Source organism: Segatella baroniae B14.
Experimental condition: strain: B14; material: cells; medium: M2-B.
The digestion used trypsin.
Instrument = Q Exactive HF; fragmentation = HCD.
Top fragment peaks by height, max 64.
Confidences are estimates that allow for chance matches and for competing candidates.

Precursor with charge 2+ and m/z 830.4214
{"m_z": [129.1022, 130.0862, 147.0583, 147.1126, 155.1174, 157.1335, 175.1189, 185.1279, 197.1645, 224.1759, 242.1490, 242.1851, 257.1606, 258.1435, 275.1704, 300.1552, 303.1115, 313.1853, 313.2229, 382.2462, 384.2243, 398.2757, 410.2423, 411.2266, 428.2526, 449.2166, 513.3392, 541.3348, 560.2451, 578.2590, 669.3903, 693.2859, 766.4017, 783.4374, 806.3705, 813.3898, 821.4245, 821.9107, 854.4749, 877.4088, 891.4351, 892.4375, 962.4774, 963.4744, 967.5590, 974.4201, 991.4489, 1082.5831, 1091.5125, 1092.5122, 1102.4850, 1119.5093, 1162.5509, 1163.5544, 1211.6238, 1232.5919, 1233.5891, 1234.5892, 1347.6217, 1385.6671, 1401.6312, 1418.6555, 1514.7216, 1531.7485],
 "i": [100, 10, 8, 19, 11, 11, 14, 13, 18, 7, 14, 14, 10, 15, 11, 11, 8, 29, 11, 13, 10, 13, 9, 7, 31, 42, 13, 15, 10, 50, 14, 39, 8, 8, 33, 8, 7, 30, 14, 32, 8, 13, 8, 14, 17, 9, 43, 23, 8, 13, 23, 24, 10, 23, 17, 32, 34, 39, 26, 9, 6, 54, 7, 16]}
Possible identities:
* KIADLQNALDEC[+71.0371]QK - highly likely, 90%
Error: -0.9 ppm
Matched intensity: 81%
Backbone bonds with an ion: 13 of 13
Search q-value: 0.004
Organism: Segatella baroniae
Neutral mass: 1658.828 Da
Order not shown by the fragments: none
Assignments:
129.1022: y_1-18
1418.6555: y_12
578.2590: y_4
991.4489: y_8
449.2166: y_3
693.2859: y_5
1234.5892: y_10 13C2
1233.5891: y_10 13C
806.3705: y_6
1232.5919: y_10
877.4088: y_7
428.2526: b_4
821.9107: precursor-17(2+)
1347.6217: y_11
1119.5093: y_9
1082.5831: b_10
1102.4850: y_9-17
147.1126: y_1
967.5590: b_9
1211.6238: b_11
1531.7485: y_13
541.3348: b_5
258.1435: y_2-17
854.4749: b_8
242.1490: int LQ
669.3903: b_6
242.1851: b_2
185.1279: int IA
513.3392: a_5
157.1335: int IA-28
275.1704: y_2
300.1552: int IAD
313.2229: b_3
560.2451: y_4-18
130.0862: y_1-17
257.1606: y_2-18
410.2423: b_4-18
974.4201: y_8-17
1385.6671: b_12
783.4374: b_7
303.1115: int C[+71.0371]Q
766.4017: b_7-17
411.2266: b_4-17
224.1759: b_2-18
1514.7216: y_13-17
1401.6312: y_12-17